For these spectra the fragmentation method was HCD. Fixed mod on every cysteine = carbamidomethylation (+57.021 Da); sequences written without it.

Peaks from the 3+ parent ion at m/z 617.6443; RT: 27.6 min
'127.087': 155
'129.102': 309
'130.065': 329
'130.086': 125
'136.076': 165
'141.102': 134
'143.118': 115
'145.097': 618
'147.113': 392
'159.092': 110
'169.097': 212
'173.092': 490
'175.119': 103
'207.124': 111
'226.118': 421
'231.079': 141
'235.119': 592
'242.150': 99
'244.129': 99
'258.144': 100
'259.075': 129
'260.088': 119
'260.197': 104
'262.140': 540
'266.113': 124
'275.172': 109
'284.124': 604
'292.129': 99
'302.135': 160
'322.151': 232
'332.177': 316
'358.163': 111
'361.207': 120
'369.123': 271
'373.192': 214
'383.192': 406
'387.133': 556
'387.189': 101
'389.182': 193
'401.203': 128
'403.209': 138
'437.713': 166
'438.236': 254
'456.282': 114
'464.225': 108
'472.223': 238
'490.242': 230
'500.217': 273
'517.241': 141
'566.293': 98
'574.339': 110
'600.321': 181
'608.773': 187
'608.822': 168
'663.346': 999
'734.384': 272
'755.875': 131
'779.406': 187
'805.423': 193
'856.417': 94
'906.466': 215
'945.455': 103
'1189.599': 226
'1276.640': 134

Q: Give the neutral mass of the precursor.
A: By the relation M = (m/z − 1.00728) × 3, M is 1849.911 Da.

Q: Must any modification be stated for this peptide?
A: Nope.

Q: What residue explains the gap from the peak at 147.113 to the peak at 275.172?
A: The gap comes to 128.059. The residue that fits is glutamine (Q), residue mass 128.059.

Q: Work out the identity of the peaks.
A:
| m/z | ion |
|---|---|
| 129.102 | y1-H2O |
| 130.086 | y1-NH3 |
| 136.076 | imm Y |
| 145.097 | a2 |
| 147.113 | y1 |
| 159.092 | imm W |
| 173.092 | b2 |
| 226.118 | internal TAA-H2O |
| 242.150 | a3 |
| 244.129 | internal TAA |
| 258.144 | y2-NH3 |
| 275.172 | y2 |
| 322.151 | internal PHS |
| 332.177 | y5^2+ |
| 389.182 | internal PQY |
| 403.209 | y7^2+ |
| 438.236 | b5 |
| 464.225 | b9-H2O^2+ |
| 490.242 | internal PAPHS |
| 517.241 | internal PQYQ |
| 566.293 | y4 |
| 663.346 | y5 |
| 734.384 | y6 |
| 755.875 | y13^2+ |
| 805.423 | y7 |
| 906.466 | y8 |
| 945.455 | b9 |
| 1189.599 | y10 |
| 1276.640 | y11 |

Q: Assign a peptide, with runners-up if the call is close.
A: ATPAPHSPWTAAPQYQK (very high)

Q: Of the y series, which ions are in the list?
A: y1, y2, y4, y5, y6, y7, y8, y10, y11 and y13.